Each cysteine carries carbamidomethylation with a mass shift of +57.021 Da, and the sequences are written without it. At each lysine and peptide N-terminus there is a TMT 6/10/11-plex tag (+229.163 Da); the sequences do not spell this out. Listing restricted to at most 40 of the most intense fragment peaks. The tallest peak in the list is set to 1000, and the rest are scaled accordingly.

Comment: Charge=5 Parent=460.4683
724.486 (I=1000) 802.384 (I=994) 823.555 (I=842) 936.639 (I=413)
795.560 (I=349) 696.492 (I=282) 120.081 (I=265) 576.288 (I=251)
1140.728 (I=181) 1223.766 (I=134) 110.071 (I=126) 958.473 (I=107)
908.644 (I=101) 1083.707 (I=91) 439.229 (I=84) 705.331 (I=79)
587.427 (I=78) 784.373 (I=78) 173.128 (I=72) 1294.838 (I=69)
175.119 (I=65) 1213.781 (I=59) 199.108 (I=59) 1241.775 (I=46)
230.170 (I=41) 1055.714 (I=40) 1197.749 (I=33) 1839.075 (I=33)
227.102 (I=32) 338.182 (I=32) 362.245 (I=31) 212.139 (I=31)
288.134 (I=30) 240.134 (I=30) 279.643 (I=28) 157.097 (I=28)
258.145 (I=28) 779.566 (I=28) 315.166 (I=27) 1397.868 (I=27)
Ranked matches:
#1 KHVLFGTVGVPEHTYR [0.99]
Modifications: only the fixed ones | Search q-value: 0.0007 | Protein: Thy-1 membrane glycoprotein (THY1, P04216) | Organism: Homo sapiens | Precursor neutral mass: 2297.305 Da | Stretches of unproven order: none
Fragment annotation: b2 (724.486); y6 (802.384); b3 (823.555); b4 (936.639); a3 (795.560); a2 (696.492); immonium F (120.081); y4 (576.288); b6 (1140.728); b7-H2O (1223.766); immonium H (110.071); y8 (958.473); a4 (908.644); b5 (1083.707); y3 (439.229); y5 (705.331); b1 (587.427); y6-H2O (784.373); y1 (175.119); a7 (1213.781); int PE-CO (199.108); b7 (1241.775); cleaved tag (230.170); a5 (1055.714); int PE (227.102); y2 (338.182); int GTV-H2O (240.134); y4-H2O++ (279.643); int VG (157.097); int GTV (258.145); int GTVG (315.166); b9 (1397.868)

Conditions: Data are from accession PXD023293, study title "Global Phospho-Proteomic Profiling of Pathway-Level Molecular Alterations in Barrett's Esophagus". The specimen is from Homo sapiens. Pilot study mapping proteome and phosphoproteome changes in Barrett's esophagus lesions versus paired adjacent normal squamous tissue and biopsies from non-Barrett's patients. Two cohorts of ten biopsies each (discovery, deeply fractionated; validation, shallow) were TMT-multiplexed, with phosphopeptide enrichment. The digestion used trypsin. Measurements were performed with Q Exactive HF-X as the instrument. The software merged each recognised isotope cluster into one peak at charge 1.